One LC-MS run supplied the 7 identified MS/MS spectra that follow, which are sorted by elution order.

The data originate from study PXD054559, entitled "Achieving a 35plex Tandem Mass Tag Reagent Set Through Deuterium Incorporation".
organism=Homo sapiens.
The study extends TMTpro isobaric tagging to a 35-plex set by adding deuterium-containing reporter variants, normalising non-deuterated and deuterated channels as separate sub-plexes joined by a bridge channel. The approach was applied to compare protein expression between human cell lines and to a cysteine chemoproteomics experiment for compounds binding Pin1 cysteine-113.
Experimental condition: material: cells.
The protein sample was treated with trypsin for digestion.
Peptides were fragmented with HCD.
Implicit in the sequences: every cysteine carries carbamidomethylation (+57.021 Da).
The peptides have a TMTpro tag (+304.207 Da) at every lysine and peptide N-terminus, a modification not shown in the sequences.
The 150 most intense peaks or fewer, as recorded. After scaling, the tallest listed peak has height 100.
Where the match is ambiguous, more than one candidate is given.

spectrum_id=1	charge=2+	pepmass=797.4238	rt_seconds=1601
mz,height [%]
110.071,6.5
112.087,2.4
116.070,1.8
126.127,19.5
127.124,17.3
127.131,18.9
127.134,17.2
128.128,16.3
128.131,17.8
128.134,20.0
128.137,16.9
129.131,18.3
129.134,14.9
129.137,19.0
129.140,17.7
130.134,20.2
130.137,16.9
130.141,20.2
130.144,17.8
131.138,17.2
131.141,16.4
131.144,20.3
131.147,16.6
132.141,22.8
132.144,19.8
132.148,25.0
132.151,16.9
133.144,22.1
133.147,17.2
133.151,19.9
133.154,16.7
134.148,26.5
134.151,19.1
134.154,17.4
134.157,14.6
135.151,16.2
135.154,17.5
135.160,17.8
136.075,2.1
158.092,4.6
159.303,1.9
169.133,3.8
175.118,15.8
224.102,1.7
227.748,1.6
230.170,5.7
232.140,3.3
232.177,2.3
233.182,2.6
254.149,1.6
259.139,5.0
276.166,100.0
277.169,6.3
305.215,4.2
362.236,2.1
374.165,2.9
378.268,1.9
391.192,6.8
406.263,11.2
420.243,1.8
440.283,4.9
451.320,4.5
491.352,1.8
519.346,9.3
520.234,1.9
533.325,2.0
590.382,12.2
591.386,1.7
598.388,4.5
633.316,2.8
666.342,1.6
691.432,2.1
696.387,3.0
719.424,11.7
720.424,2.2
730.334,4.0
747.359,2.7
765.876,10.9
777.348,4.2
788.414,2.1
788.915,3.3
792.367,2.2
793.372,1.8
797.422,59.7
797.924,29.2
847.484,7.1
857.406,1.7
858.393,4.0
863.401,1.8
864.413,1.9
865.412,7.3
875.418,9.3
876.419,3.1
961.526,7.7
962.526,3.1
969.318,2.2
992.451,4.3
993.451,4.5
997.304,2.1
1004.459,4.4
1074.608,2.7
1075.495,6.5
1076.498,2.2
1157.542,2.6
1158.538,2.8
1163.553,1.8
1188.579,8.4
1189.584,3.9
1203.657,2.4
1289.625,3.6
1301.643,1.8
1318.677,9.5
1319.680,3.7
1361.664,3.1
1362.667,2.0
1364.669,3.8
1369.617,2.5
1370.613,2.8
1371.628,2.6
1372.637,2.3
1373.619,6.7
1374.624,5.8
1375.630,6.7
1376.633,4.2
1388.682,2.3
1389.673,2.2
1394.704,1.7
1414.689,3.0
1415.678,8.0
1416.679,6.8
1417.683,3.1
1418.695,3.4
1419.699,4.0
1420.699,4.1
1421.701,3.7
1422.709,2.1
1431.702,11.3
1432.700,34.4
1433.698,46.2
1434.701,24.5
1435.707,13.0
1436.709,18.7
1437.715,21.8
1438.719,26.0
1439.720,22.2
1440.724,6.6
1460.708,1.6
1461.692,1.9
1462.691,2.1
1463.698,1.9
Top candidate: TLAEQNLEDTR (prob. 0.99)
Peaks accounted for: 175.118 y1 | 276.166 y2 | 391.192 y3 | 520.234 y4 | 633.316 y5 | 747.359 y6 | 875.418 y7 | 1004.459 y8 | 1075.495 y9 | 1188.579 y10 | 406.263 b1 | 519.346 b2 | 590.382 b3 | 719.424 b4 | 847.484 b5 | 961.526 b6 | 1074.608 b7 | 1203.657 b8 | 1318.677 b9 | 158.092 y1-NH3 | 259.139 y2-NH3 | 374.165 y3-NH3 | 730.334 y6-NH3 | 857.406 y7-H2O | 858.393 y7-NH3 | 1301.643 b9-NH3 | 378.268 a1 | 491.352 a2 | 691.432 a4 | 788.414 prec-H2O 2+ | 788.915 prec-NH3 2+ | 797.422 prec 2+ | 112.087 immonium R-NH3 | 305.215 cleaved tag | 126.127 reporter | 127.124 reporter | 127.131 reporter | 127.134 reporter | 128.128 reporter | 128.131 reporter | 128.134 reporter | 128.137 reporter | 129.131 reporter | 129.134 reporter | 129.137 reporter | 129.140 reporter | 130.134 reporter | 130.137 reporter | 130.141 reporter | 130.144 reporter | 131.138 reporter | 131.141 reporter | 131.144 reporter | 131.147 reporter | 132.141 reporter | 132.144 reporter | 132.148 reporter | 132.151 reporter | 133.144 reporter | 133.147 reporter | 133.151 reporter | 133.154 reporter | 134.148 reporter | 134.151 reporter | 134.154 reporter | 134.157 reporter | 135.151 reporter | 135.154 reporter | 135.160 reporter | 277.169 y2 isotope | 591.386 b3 isotope | 720.424 b4 isotope | 797.924 prec 2+ isotope | 876.419 y7 isotope | 962.526 b6 isotope | 1076.498 y9 isotope | 1189.584 y10 isotope | 1319.680 b9 isotope

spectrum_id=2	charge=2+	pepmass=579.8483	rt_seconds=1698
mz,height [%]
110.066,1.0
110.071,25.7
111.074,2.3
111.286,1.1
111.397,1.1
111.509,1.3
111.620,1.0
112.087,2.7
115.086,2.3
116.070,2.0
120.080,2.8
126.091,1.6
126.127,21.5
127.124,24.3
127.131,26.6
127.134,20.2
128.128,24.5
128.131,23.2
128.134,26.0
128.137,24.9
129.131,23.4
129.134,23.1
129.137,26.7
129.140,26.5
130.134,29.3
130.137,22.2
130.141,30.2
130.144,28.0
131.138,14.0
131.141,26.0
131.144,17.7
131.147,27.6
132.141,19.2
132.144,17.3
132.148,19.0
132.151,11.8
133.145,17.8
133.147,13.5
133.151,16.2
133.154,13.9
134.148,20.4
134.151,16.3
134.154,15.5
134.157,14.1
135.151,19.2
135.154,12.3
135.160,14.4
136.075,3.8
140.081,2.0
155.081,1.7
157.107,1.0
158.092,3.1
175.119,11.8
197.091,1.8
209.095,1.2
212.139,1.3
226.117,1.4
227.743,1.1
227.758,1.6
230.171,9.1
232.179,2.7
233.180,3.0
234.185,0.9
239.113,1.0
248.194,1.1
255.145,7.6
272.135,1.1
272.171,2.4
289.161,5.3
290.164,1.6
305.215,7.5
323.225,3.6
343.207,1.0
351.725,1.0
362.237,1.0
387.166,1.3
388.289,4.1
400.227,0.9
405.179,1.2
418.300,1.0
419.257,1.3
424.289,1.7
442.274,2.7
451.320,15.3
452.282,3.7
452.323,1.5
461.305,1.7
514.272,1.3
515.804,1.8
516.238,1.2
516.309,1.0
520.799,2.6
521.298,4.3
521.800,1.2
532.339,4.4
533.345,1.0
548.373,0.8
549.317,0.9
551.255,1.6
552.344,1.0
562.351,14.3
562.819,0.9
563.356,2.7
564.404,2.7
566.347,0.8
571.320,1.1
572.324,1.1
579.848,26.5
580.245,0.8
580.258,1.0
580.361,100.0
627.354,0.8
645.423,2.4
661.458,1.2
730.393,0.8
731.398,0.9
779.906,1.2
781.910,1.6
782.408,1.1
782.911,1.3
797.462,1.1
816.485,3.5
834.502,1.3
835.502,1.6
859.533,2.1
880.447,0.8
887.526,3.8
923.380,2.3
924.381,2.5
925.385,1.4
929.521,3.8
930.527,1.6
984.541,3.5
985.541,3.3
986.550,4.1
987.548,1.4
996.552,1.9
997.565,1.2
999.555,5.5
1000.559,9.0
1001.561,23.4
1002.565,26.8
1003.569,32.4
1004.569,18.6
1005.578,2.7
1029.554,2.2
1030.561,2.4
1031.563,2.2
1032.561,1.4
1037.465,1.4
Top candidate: GGLLGGGAPR (prob. 0.90)
Peaks accounted for: 175.119 y1 | 272.171 y2 | 343.207 y3 | 400.227 y4 | 514.272 y6 | 627.354 y7 | 797.462 y9 | 362.237 b1 | 419.257 b2 | 532.339 b3 | 645.423 b4 | 816.485 b7 | 887.526 b8 | 157.107 y1-H2O | 158.092 y1-NH3 | 255.145 y2-NH3 | 859.533 a8 | 579.848 prec 2+ | 112.087 immonium R-NH3 | 305.215 cleaved tag | 126.127 reporter | 127.124 reporter | 127.131 reporter | 127.134 reporter | 128.128 reporter | 128.131 reporter | 128.134 reporter | 128.137 reporter | 129.131 reporter | 129.134 reporter | 129.137 reporter | 129.140 reporter | 130.134 reporter | 130.137 reporter | 130.141 reporter | 130.144 reporter | 131.138 reporter | 131.141 reporter | 131.144 reporter | 131.147 reporter | 132.141 reporter | 132.144 reporter | 132.148 reporter | 132.151 reporter | 133.145 reporter | 133.147 reporter | 133.151 reporter | 133.154 reporter | 134.148 reporter | 134.151 reporter | 134.154 reporter | 134.157 reporter | 135.151 reporter | 135.154 reporter | 135.160 reporter | 533.345 b3 isotope

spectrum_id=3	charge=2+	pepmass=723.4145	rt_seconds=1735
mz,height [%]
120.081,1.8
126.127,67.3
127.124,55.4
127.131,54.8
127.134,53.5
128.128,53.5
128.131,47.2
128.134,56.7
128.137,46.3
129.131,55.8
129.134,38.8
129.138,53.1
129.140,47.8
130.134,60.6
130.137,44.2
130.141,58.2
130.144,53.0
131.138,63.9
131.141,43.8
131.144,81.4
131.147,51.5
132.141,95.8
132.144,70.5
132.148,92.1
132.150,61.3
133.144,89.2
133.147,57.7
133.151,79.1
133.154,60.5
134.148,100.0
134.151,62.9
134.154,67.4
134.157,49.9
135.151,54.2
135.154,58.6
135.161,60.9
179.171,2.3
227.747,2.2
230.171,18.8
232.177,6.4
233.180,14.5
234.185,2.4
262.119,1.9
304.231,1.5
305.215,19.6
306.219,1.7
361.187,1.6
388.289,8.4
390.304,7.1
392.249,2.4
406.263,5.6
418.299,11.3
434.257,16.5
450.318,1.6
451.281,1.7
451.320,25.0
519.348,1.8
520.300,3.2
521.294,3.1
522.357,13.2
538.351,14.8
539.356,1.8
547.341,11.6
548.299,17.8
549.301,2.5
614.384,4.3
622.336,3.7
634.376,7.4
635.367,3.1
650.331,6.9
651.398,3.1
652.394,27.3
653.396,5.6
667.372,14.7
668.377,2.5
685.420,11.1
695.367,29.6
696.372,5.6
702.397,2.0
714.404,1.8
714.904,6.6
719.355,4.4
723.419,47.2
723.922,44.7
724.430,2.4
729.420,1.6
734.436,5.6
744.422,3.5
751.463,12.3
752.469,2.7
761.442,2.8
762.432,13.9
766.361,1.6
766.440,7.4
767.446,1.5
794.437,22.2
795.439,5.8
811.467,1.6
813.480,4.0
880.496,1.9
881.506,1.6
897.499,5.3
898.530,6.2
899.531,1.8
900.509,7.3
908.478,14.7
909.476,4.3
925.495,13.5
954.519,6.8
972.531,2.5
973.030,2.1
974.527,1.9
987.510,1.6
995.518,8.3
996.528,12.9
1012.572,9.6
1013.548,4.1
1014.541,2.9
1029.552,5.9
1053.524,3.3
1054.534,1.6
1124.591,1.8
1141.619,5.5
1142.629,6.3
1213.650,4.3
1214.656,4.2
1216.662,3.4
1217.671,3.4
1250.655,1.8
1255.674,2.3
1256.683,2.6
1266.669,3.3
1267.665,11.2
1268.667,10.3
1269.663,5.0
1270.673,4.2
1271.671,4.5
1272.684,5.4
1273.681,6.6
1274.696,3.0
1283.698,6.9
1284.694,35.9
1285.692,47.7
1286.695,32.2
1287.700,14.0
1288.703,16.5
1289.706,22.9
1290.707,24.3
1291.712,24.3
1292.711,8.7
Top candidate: ENFVNSK (prob. 0.99)
Peaks accounted for: 451.320 y1 | 538.351 y2 | 652.394 y3 | 751.463 y4 | 898.530 y5 | 1012.572 y6 | 434.257 b1 | 548.299 b2 | 695.367 b3 | 794.437 b4 | 908.478 b5 | 995.518 b6 | 635.367 y3-NH3 | 734.436 y4-NH3 | 406.263 a1 | 520.300 a2 | 667.372 a3 | 766.440 a4 | 714.404 prec-H2O 2+ | 714.904 prec-NH3 2+ | 723.419 prec 2+ | 361.187 internal NFV | 120.081 immonium F | 305.215 cleaved tag | 126.127 reporter | 127.124 reporter | 127.131 reporter | 127.134 reporter | 128.128 reporter | 128.131 reporter | 128.134 reporter | 128.137 reporter | 129.131 reporter | 129.134 reporter | 129.138 reporter | 129.140 reporter | 130.134 reporter | 130.137 reporter | 130.141 reporter | 130.144 reporter | 131.138 reporter | 131.141 reporter | 131.144 reporter | 131.147 reporter | 132.141 reporter | 132.144 reporter | 132.148 reporter | 132.150 reporter | 133.144 reporter | 133.147 reporter | 133.151 reporter | 133.154 reporter | 134.148 reporter | 134.151 reporter | 134.154 reporter | 134.157 reporter | 135.151 reporter | 135.154 reporter | 135.161 reporter | 306.219 cleaved tag isotope | 539.356 y2 isotope | 549.301 b2 isotope | 653.396 y3 isotope | 668.377 a3 isotope | 696.372 b3 isotope | 723.922 prec 2+ isotope | 724.430 prec 2+ 2nd isotope | 752.469 y4 isotope | 767.446 a4 isotope | 795.439 b4 isotope | 899.531 y5 isotope | 909.476 b5 isotope

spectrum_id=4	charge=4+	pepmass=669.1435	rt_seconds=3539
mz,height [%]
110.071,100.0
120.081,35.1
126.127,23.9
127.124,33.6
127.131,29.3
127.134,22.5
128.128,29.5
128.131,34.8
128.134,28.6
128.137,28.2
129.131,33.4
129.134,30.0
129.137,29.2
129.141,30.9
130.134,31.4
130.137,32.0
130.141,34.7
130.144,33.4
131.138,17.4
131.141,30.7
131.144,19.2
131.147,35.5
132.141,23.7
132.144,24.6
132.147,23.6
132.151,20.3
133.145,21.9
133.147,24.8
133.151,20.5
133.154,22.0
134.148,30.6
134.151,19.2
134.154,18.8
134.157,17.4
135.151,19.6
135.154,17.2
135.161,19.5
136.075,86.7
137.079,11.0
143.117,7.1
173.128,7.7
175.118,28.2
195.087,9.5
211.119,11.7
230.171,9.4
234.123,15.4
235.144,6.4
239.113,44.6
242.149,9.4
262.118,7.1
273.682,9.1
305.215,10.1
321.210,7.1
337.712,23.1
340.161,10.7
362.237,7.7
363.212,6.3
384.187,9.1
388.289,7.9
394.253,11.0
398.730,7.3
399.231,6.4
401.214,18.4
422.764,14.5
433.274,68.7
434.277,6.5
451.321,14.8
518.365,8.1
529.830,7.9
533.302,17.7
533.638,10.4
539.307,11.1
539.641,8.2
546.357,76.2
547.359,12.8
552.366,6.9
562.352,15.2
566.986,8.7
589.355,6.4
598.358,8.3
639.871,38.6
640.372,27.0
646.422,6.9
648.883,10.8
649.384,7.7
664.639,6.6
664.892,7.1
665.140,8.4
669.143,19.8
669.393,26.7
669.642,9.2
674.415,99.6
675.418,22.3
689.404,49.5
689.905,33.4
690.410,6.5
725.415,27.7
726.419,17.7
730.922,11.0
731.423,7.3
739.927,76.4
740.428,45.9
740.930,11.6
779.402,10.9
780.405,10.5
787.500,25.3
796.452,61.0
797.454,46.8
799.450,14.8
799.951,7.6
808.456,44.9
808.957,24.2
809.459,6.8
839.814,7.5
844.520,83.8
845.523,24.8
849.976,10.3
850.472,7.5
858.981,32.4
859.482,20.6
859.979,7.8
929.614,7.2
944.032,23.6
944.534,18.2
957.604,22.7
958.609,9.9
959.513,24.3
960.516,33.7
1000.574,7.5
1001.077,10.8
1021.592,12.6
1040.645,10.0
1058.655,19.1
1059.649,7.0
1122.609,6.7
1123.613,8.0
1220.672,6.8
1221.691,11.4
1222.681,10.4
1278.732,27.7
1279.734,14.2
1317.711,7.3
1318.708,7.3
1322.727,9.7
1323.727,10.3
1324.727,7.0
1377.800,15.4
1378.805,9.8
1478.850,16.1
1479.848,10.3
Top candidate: GAIQLGITHTVGSLSTKPER (prob. 0.99)
Peaks accounted for: 175.118 y1 | 401.214 y3 | 1021.592 y6 | 1278.732 y9 | 639.871 y9 2+ | 1377.800 y10 | 689.404 y10 2+ | 1478.850 y11 | 739.927 y11 2+ | 808.456 y12 2+ | 539.307 y12 3+ | 858.981 y13 2+ | 944.032 y15 2+ | 1000.574 y16 2+ | 362.237 b1 | 433.274 b2 | 546.357 b3 | 674.415 b4 | 787.500 b5 | 844.520 b6 | 957.604 b7 | 1058.655 b8 | 598.358 b9 2+ | 648.883 b10 2+ | 384.187 y3-NH3 | 730.922 y11-H2O 2+ | 799.450 y12-H2O 2+ | 849.976 y13-H2O 2+ | 1040.645 b8-H2O | 589.355 b9-H2O 2+ | 518.365 a3 | 646.422 a4 | 929.614 a7 | 664.639 prec-H2O 4+ | 664.892 prec-NH3 4+ | 669.143 prec 4+ | 211.119 internal TH-CO | 239.113 internal TH | 242.149 internal IQ | 340.161 internal THT | 110.071 immonium H | 305.215 cleaved tag | 126.127 reporter | 127.124 reporter | 127.131 reporter | 127.134 reporter | 128.128 reporter | 128.131 reporter | 128.134 reporter | 128.137 reporter | 129.131 reporter | 129.134 reporter | 129.137 reporter | 129.141 reporter | 130.134 reporter | 130.137 reporter | 130.141 reporter | 130.144 reporter | 131.138 reporter | 131.141 reporter | 131.144 reporter | 131.147 reporter | 132.141 reporter | 132.144 reporter | 132.147 reporter | 132.151 reporter | 133.145 reporter | 133.147 reporter | 133.151 reporter | 133.154 reporter | 134.148 reporter | 134.151 reporter | 134.154 reporter | 134.157 reporter | 135.151 reporter | 135.154 reporter | 135.161 reporter | 434.277 b2 isotope | 539.641 y12 3+ isotope | 547.359 b3 isotope | 640.372 y9 2+ isotope | 649.384 b10 2+ isotope | 665.140 prec-NH3 4+ isotope | 669.393 prec 4+ isotope | 669.642 prec 4+ 2nd isotope | 675.418 b4 isotope | 689.905 y10 2+ isotope | 690.410 y10 2+ 2nd isotope | 731.423 y11-H2O 2+ isotope | 740.428 y11 2+ isotope | 740.930 y11 2+ 2nd isotope | 799.951 y12-H2O 2+ isotope | 808.957 y12 2+ isotope | 809.459 y12 2+ 2nd isotope | 845.523 b6 isotope | 850.472 y13-H2O 2+ isotope | 859.482 y13 2+ isotope | 859.979 y13 2+ 2nd isotope | 944.534 y15 2+ isotope | 958.609 b7 isotope | 1001.077 y16 2+ isotope | 1059.649 b8 isotope | 1279.734 y9 isotope | 1378.805 y10 isotope | 1479.848 y11 isotope

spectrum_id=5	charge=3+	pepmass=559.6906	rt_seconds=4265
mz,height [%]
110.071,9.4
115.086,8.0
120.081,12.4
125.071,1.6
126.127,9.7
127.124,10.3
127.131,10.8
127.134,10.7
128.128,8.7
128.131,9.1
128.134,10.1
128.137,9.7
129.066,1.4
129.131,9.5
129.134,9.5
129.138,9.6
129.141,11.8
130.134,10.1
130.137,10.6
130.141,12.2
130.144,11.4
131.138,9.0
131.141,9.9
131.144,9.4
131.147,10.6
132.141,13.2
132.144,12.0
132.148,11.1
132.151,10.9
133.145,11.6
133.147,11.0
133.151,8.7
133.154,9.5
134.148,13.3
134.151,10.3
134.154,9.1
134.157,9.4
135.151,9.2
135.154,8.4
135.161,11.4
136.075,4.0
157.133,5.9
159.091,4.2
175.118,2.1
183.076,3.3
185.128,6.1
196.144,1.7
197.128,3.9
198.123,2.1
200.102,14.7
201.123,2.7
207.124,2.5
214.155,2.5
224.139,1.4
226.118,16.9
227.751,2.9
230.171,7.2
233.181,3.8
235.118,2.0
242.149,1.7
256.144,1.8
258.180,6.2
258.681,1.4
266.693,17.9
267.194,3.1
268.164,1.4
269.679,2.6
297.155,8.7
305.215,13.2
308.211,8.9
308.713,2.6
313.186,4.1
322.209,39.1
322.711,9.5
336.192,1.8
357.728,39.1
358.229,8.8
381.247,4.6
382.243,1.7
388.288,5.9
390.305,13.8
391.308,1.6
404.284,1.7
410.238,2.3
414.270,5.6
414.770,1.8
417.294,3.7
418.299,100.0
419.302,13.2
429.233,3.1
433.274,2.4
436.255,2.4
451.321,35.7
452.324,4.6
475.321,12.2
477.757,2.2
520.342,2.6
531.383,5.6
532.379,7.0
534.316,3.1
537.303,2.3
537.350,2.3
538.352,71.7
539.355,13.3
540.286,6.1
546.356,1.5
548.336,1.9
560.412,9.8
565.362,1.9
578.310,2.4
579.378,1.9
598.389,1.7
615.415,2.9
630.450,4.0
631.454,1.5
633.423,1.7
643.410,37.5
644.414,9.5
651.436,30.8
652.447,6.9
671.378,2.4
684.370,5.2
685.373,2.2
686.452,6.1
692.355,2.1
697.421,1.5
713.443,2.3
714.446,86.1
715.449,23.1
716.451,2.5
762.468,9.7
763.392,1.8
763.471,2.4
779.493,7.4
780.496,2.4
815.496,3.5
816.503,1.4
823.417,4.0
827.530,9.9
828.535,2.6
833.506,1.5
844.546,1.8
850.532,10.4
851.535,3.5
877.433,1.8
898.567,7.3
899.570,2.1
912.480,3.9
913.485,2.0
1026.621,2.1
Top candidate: IPQAIAQLSK (prob. 0.99)
Peaks accounted for: 451.321 y1 | 538.352 y2 | 269.679 y2 2+ | 651.436 y3 | 779.493 y4 | 850.532 y5 | 418.299 b1 | 643.410 b3 | 714.446 b4 | 827.530 b5 | 898.567 b6 | 1026.621 b7 | 520.342 y2-H2O | 633.423 y3-H2O | 762.468 y4-NH3 | 381.247 y4-H2O 2+ | 833.506 y5-NH3 | 697.421 b4-NH3 | 390.305 a1 | 615.415 a3 | 686.452 a4 | 157.133 internal AI-CO | 185.128 internal AI | 198.123 internal PQ-CO | 200.102 internal QA | 201.123 internal LS | 214.155 internal QL-CO | 226.118 internal PQ | 242.149 internal QL | 297.155 internal PQA | 313.186 internal QAI | 410.238 internal PQAI | 305.215 cleaved tag | 126.127 reporter | 127.124 reporter | 127.131 reporter | 127.134 reporter | 128.128 reporter | 128.131 reporter | 128.134 reporter | 128.137 reporter | 129.131 reporter | 129.134 reporter | 129.138 reporter | 129.141 reporter | 130.134 reporter | 130.137 reporter | 130.141 reporter | 130.144 reporter | 131.138 reporter | 131.141 reporter | 131.144 reporter | 131.147 reporter | 132.141 reporter | 132.144 reporter | 132.148 reporter | 132.151 reporter | 133.145 reporter | 133.147 reporter | 133.151 reporter | 133.154 reporter | 134.148 reporter | 134.151 reporter | 134.154 reporter | 134.157 reporter | 135.151 reporter | 135.154 reporter | 135.161 reporter | 391.308 a1 isotope | 419.302 b1 isotope | 452.324 y1 isotope | 539.355 y2 isotope | 644.414 b3 isotope | 715.449 b4 isotope | 716.451 b4 2nd isotope | 763.471 y4-NH3 isotope | 780.496 y4 isotope | 828.535 b5 isotope | 851.535 y5 isotope | 899.570 b6 isotope

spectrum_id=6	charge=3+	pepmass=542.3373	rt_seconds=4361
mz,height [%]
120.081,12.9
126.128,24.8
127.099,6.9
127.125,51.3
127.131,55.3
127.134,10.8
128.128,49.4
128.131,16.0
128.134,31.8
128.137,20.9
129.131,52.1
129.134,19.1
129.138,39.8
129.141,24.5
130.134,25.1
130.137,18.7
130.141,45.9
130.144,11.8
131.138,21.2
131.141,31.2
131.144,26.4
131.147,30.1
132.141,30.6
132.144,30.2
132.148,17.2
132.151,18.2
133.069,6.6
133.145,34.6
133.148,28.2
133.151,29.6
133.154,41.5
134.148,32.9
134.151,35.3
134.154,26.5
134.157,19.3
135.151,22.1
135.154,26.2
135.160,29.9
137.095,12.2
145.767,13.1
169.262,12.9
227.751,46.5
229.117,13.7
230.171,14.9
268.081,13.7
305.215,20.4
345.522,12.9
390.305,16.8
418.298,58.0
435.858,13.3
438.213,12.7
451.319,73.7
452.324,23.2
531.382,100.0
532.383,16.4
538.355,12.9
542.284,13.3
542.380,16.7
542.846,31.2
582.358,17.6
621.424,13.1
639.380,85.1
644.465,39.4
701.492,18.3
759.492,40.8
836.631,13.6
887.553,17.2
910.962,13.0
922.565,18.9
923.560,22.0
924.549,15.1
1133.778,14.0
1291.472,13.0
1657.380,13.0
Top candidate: LLLDQVGMK (prob. 0.99)
Peaks accounted for: 451.319 y1 | 582.358 y2 | 639.380 y3 | 418.298 b1 | 531.382 b2 | 644.465 b3 | 759.492 b4 | 887.553 b5 | 390.305 a1 | 229.117 internal LD | 305.215 cleaved tag | 126.128 reporter | 127.125 reporter | 127.131 reporter | 127.134 reporter | 128.128 reporter | 128.131 reporter | 128.134 reporter | 128.137 reporter | 129.131 reporter | 129.134 reporter | 129.138 reporter | 129.141 reporter | 130.134 reporter | 130.137 reporter | 130.141 reporter | 130.144 reporter | 131.138 reporter | 131.141 reporter | 131.144 reporter | 131.147 reporter | 132.141 reporter | 132.144 reporter | 132.148 reporter | 132.151 reporter | 133.145 reporter | 133.148 reporter | 133.151 reporter | 133.154 reporter | 134.148 reporter | 134.151 reporter | 134.154 reporter | 134.157 reporter | 135.151 reporter | 135.154 reporter | 135.160 reporter | 452.324 y1 isotope | 532.383 b2 isotope

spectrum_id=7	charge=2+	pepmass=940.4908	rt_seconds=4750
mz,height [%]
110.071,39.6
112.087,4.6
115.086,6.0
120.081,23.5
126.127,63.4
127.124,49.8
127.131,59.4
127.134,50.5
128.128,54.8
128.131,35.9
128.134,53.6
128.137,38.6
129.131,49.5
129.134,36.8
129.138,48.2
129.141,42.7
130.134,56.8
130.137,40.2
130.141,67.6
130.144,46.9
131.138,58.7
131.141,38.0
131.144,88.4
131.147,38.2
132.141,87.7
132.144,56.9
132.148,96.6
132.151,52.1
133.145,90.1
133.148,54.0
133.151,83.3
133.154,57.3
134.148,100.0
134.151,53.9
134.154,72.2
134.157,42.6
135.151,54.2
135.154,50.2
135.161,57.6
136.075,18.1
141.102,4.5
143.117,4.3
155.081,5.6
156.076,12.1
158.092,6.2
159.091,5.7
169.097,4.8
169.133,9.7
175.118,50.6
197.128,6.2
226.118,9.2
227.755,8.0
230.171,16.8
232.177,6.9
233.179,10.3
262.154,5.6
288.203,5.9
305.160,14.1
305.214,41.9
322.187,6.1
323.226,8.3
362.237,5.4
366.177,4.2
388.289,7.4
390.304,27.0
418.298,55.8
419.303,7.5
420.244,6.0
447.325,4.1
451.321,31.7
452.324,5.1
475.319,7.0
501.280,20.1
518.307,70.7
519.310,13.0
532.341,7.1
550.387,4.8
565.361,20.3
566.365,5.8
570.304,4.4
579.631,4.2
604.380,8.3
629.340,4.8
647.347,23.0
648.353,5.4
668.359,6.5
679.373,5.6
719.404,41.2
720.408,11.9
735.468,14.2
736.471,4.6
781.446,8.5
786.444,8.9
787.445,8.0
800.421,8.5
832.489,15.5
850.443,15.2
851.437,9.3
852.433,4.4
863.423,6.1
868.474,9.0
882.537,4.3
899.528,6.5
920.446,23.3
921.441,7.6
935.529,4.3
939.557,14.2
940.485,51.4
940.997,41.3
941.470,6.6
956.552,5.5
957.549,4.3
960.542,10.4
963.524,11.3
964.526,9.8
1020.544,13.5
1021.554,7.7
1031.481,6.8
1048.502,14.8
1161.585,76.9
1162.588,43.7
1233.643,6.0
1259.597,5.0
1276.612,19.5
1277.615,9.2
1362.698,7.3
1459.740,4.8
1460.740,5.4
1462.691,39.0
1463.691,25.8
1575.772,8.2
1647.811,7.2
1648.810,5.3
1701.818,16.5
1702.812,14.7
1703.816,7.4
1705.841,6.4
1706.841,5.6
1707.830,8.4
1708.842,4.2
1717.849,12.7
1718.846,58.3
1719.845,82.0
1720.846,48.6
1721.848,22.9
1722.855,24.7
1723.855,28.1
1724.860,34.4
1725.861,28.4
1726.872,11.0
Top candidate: IWDLQGSEEPVFR (prob. 0.90)
Peaks accounted for: 175.118 y1 | 322.187 y2 | 518.307 y4 | 647.347 y5 | 863.423 y7 | 920.446 y8 | 1048.502 y9 | 1161.585 y10 | 1276.612 y11 | 1462.691 y12 | 418.298 b1 | 604.380 b2 | 719.404 b3 | 832.489 b4 | 960.542 b5 | 1233.643 b8 | 1459.740 b10 | 158.092 y1-NH3 | 305.160 y2-NH3 | 501.280 y4-NH3 | 629.340 y5-H2O | 1031.481 y9-NH3 | 1259.597 y11-NH3 | 390.304 a1 | 169.133 internal PV-CO | 197.128 internal PV | 112.087 immonium R-NH3 | 120.081 immonium F | 159.091 immonium W | 305.214 cleaved tag | 126.127 reporter | 127.124 reporter | 127.131 reporter | 127.134 reporter | 128.128 reporter | 128.131 reporter | 128.134 reporter | 128.137 reporter | 129.131 reporter | 129.134 reporter | 129.138 reporter | 129.141 reporter | 130.134 reporter | 130.137 reporter | 130.141 reporter | 130.144 reporter | 131.138 reporter | 131.141 reporter | 131.144 reporter | 131.147 reporter | 132.141 reporter | 132.144 reporter | 132.148 reporter | 132.151 reporter | 133.145 reporter | 133.148 reporter | 133.151 reporter | 133.154 reporter | 134.148 reporter | 134.151 reporter | 134.154 reporter | 134.157 reporter | 135.151 reporter | 135.154 reporter | 135.161 reporter | 419.303 b1 isotope | 519.310 y4 isotope | 648.353 y5 isotope | 720.408 b3 isotope | 1162.588 y10 isotope | 1277.615 y11 isotope | 1460.740 b10 isotope | 1463.691 y12 isotope